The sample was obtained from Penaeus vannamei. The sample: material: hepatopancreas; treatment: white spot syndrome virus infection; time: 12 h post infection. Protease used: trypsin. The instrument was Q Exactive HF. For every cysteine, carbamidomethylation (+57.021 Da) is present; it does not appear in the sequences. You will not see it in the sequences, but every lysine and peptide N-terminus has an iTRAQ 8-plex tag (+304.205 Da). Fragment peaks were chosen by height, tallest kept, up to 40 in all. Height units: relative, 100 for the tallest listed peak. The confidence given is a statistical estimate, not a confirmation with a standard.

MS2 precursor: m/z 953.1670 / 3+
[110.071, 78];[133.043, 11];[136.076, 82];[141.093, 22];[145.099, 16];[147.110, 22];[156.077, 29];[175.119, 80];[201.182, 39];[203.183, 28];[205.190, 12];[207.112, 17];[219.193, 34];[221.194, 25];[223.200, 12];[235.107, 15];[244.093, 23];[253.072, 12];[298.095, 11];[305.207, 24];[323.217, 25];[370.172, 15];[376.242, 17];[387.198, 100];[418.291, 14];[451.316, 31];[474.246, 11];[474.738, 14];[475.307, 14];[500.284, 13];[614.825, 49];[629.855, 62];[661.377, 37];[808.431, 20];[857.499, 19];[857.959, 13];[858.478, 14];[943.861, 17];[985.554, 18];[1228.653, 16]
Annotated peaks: 451.316 (y1 +K); 629.855 (b5 2+); 808.431 (b8 2+ +PME); 857.959 (b9 2+ +V); 136.076 (imm(Y))
Proposed sequence: KFMQDPMEVYVDDEAK (0.90)
Mods: only the fixed ones
Formula: C106[13C]21H201N28[15N]3O38S2
Monoisotopic mass: 2856.4806 Da
Intensity explained: 19%
Protein match: RNA helicase (C7M84_007670, A0A423TBN8)
Taxon: Penaeus vannamei
Precursor neutral mass: 2856.479 Da